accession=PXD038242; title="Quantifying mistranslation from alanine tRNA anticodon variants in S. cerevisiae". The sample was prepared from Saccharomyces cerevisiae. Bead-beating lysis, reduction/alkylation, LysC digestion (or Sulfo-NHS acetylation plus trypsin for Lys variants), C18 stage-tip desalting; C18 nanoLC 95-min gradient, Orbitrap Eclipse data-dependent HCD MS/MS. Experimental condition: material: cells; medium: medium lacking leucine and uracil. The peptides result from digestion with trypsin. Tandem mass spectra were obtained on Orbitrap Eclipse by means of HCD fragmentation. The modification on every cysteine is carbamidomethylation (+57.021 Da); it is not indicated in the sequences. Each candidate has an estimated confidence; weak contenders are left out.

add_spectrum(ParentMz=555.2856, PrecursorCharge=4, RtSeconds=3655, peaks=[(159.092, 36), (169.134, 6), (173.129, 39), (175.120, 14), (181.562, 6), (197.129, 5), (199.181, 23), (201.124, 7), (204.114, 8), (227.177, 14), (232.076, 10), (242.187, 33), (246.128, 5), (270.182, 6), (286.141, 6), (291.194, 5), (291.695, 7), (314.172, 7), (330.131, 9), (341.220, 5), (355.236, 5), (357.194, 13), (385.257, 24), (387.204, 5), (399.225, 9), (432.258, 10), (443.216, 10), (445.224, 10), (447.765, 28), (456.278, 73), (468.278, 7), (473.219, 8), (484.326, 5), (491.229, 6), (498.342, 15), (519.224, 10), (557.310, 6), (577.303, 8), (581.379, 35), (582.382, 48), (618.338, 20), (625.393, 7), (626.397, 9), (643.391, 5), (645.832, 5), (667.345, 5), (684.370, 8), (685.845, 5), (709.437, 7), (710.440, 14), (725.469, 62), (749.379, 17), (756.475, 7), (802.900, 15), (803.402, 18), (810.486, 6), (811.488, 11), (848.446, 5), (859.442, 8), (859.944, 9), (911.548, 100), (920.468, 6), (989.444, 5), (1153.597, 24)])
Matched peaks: {"175.120": "y1", "432.258": "y4", "618.338": "y5", "749.379": "y6", "848.446": "y7", "1153.597": "y10", "577.303": "y10^2", "645.832": "y11^2", "802.900": "y14^2", "859.442": "y15^2", "270.182": "b2", "341.220": "b3", "685.845": "b12^2", "242.187": "a2", "443.216": "internal-HPAH", "159.092": "imm(W)", "803.402": "y14^2 13C", "859.944": "y15^2 13C"}
Putative IDs:
1. K[Acetyl]VACIGAWHPAHVMWSVAR (near certain, 99%)
PTMs: acetylation on K1; Formula: C101H152N30O23S2; Monoisotopic mass: 2217.1088 Da; Precursor error: +2.0 ppm; Species: Saccharomyces cerevisiae; Order not shown by the fragments: K1-V2, G6-W8, P10-H12, S16-A18